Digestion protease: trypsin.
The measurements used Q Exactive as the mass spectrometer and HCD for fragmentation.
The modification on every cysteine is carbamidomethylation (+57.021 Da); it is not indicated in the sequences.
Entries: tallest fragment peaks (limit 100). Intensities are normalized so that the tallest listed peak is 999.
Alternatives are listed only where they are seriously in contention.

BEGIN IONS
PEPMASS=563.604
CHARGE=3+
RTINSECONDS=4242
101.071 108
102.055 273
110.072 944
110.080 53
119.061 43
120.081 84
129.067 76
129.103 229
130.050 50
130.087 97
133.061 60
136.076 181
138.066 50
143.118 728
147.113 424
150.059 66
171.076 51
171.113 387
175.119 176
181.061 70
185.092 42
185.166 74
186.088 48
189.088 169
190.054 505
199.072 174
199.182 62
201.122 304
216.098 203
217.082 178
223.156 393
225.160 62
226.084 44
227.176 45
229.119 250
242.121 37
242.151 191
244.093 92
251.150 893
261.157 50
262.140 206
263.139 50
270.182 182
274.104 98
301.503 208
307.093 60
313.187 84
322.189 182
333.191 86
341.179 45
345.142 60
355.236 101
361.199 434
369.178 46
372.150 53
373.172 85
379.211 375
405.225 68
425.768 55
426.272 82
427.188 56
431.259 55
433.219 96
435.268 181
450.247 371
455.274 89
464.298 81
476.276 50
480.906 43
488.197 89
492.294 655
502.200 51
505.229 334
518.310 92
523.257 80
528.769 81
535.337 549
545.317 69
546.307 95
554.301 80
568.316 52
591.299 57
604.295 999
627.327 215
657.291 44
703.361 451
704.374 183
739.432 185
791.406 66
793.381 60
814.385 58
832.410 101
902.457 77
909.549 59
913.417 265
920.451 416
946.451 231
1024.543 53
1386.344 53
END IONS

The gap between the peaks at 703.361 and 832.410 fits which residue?
For a gap of 129.049, the match is glutamate (E), with residue mass 129.043.

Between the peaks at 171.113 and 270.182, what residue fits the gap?
Observed 99.069, residue mass 99.068, matched to valine (V).

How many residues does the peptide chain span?
Its length is 15 residues.

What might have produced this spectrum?
GLVESEQNEVVNEDK
Confidence in the match: 99%
Not ruled out: none

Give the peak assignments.
101.071 (Q immonium), 102.055 (E immonium), 129.103 (y1-H2O), 130.087 (y1-NH3), 143.118 (a2), 147.113 (y1), 171.113 (b2), 262.140 (y2), 270.182 (b3), 313.187 (int(VVN)), 345.142 (int(SEQ)), 372.150 (int(EQN)), 373.172 (y3-H2O), 488.197 (y4-NH3), 505.229 (y4), 604.295 (y5), 703.361 (y6), 832.410 (y7), 946.451 (y8)

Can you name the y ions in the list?
y1, y2, y4, y5, y6, y7 and y8.

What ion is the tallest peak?
The ion y5 accounts for m/z 604.295: the last 5 residues (VNEDK), charge 1+.

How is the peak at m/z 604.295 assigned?
The m/z 604.295 peak is y5, meaning the last 5 residues (VNEDK), charge 1+.